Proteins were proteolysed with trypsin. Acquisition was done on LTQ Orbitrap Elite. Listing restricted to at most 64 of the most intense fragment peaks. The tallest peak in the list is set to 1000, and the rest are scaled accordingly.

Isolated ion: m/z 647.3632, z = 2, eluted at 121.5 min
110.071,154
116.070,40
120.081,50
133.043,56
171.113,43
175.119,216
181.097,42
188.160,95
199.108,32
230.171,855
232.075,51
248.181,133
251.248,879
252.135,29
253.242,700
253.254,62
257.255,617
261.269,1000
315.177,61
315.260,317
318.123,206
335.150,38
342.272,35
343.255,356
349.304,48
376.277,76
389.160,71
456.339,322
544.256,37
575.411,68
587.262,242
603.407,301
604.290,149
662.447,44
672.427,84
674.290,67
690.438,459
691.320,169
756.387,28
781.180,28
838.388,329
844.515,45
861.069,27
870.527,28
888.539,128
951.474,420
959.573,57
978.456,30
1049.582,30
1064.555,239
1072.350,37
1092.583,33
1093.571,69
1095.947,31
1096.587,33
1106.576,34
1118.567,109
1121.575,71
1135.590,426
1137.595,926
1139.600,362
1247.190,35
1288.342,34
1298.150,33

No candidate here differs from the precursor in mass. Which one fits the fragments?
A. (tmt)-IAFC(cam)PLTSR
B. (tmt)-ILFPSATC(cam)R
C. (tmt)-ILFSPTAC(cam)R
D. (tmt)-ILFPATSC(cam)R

Pick C, (tmt)-ILFSPTAC(cam)R. Ion types: b and y; matched: 3 for A, 9 for B, 12 for C and 9 for D.

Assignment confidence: almost certain, 99%
Matched peaks: 175.12: y_1 | 335.15: y_2 | 604.29: y_5 | 691.32: y_6 | 838.39: y_7 | 951.47: y_8 | 343.26: b_1 | 456.34: b_2 | 603.41: b_3 | 690.44: b_4 | 888.54: b_6 | 959.57: b_7 | 318.12: y_2-NH3 | 389.16: y_3-NH3 | 587.26: y_5-NH3 | 674.29: y_6-NH3 | 672.43: b_4-H2O | 870.53: b_6-H2O | 315.26: a_1 | 575.41: a_3 | 662.45: a_4 | 120.08: immonium F | 133.04: immonium C(cam) | 230.17: intact tag